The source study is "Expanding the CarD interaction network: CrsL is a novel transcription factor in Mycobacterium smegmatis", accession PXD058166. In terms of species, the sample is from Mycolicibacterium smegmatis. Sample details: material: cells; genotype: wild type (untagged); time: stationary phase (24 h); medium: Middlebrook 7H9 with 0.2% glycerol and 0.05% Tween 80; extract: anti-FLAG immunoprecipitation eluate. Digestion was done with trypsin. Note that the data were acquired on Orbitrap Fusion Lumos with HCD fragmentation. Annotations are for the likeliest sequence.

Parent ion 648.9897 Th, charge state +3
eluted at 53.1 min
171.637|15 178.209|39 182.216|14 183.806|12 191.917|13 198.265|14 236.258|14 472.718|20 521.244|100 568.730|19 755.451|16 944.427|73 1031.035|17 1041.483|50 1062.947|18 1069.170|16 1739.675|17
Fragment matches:
m/z 944.427: y8
m/z 472.718: y8++
m/z 1041.483: y9
m/z 521.244: y9++
Proposed sequence: GLTLAAVDYPPDDELEAR, 0.60